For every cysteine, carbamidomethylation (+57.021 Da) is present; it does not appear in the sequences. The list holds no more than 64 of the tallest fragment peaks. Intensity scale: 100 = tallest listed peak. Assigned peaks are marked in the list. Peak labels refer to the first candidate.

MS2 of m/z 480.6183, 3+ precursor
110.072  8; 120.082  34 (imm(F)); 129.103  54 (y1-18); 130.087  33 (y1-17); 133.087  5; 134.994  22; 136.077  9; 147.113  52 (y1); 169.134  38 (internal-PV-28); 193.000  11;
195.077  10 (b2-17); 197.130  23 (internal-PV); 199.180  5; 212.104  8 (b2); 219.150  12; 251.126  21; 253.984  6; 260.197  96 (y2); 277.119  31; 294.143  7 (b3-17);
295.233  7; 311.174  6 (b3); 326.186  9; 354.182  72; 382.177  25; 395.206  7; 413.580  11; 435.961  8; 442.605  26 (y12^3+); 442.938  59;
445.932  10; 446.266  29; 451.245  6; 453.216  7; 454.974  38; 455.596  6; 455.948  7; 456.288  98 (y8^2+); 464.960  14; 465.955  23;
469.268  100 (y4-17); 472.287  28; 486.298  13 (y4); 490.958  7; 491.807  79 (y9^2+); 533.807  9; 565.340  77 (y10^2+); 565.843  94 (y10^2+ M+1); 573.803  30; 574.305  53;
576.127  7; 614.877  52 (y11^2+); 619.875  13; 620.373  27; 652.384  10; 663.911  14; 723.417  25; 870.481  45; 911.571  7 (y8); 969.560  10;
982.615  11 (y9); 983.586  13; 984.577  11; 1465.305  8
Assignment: NPVFAGVRLPEIK (confidence 99%)
Theoretical neutral mass: 1438.8296 Da
Mass error: +2.4 ppm
Intensity explained: 54%
Bond coverage: 8 of 12
Protein match: Cyclin-dependent kinase-like 2 (CDKL2, Q92772)
Residues the ladder does not order: G6-L9, P10-E11

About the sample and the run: Sample origin: Homo sapiens. Digestion protease: trypsin. Fragment ions were generated by HCD.